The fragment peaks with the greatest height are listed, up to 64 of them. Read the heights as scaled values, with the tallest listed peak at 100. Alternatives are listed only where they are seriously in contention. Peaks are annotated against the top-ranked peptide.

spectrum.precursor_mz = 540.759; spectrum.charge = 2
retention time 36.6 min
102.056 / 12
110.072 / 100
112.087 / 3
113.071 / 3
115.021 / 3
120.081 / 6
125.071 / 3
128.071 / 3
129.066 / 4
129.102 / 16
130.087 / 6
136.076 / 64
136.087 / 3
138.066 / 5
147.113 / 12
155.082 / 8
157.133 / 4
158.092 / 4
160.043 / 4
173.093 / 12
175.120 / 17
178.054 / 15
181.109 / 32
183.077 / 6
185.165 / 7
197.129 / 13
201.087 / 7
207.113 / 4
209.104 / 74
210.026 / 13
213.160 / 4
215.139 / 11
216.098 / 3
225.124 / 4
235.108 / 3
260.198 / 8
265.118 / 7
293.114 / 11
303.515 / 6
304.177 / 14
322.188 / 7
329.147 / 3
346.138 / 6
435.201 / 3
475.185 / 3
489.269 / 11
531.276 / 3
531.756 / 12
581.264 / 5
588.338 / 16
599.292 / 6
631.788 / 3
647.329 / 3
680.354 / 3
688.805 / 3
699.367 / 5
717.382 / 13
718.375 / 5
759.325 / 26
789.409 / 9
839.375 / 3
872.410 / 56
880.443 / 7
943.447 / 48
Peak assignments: y1 +R 175.120, y4 +FNY 599.292, y5 +C(+57.02) 759.325, y6 +I 872.410, y7 +A 943.447, b2 +HA 209.104, b3 +I 322.188, y1-NH3 158.092, y3-NH3 435.201, b3-H2O 304.177, a2 181.109, prec-H2O²⁺ 531.756, immonium H 110.072, immonium R-NH3 112.087, immonium F 120.081, immonium Y 136.076
Best hit: HAIC(+57.02)FNYR (99%)
Molecular formula: C48H69N15O12S
Monoisotopic mass: 1079.4971 Da
Share of listed intensity explained: 59%
Backbone bonds with an ion: 5 of 7
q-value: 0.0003
From protein: Gfo/Idh/MocA family oxidoreductase (KB449_19400, A0ABT6TK90)
Protein positions: 119-126
Order not shown by the fragments: F5-Y7

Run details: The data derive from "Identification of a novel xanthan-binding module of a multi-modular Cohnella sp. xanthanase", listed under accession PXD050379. This one is from Cohnella sp. Recorded for this sample: strain: 56 VKM B-36720; genome: JAZDQE000000000; material: culture supernatant (secretome); extract: in-gel tryptic digest. Digestion was done with trypsin. Instrument: Q Exactive HF; fragmentation: HCD.